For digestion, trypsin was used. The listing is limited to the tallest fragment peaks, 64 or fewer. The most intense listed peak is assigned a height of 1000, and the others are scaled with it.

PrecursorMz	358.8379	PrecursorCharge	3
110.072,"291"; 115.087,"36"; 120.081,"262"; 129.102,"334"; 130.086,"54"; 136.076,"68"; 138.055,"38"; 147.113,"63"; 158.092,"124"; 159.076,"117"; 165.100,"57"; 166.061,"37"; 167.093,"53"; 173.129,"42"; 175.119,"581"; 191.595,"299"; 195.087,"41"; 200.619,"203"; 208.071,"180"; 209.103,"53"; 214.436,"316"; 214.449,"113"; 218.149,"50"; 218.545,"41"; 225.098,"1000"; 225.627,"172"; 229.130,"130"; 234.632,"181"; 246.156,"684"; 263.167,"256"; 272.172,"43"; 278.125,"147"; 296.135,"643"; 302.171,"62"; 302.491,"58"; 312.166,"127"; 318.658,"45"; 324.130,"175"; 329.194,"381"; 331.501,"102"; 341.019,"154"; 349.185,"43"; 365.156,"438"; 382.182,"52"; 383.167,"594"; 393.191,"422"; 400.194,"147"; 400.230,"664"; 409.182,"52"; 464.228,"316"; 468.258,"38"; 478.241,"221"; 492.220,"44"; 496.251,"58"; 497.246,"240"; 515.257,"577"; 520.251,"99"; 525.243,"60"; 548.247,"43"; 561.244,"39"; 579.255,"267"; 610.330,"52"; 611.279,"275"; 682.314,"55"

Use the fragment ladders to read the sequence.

Precursor m/z = 358.8379, charge = 3+, neutral mass = 1073.492 Da.

Reading from the C-terminal end, the y series starts at water plus a proton (19.018):
y1 175.119: +156.101 = R
y2 246.156: +71.037 = A
y3 393.191: +147.035 = M(+15.99)
y4 464.228: +71.037 = A
y5 579.255: +115.027 = D
Interval from the last y ion to the full peptide (MH+): 495.24 = a gap, left open

For the b series, read from the N-terminus and start from a proton (1.007):
b2 225.098: +224.091 = tentatively H + S, order unknown
b3 296.135: +71.037 = A
b4 383.167: +87.032 = S
b5 496.251: +113.084 = L/I
b6 611.279: +115.028 = D
b7 682.314: +71.035 = A
Interval from the last b ion to the full peptide (MH+ less H2O): 374.17 = a gap, left open

What the steps support is [224.091 Da]ASLDAM(ox)AR; they leave the rest open. L = Leu or Ile.

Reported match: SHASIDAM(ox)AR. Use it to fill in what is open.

224.091 Da is SH, whose residues add up to 224.091.
Its calculated mass is 1073.492 Da, and the precursor gives 1073.492.

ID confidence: 99%
Annotated peaks:
225.098: b2
246.156: y2
400.230: y4-CH4SO
296.135: b3
383.167: b4
175.119: y1
515.257: y5-CH4SO
365.156: b4-H2O
393.191: y3
329.194: y3-CH4SO
464.228: y4
110.072: imm(H)
611.279: b6
579.255: y5
478.241: b5-H2O
278.125: b3-H2O
229.130: y2-NH3
158.092: y1-NH3
159.076: int. AS
496.251: b5
682.314: b7
209.103: int. HA
561.244: y5-H2O
468.258: a5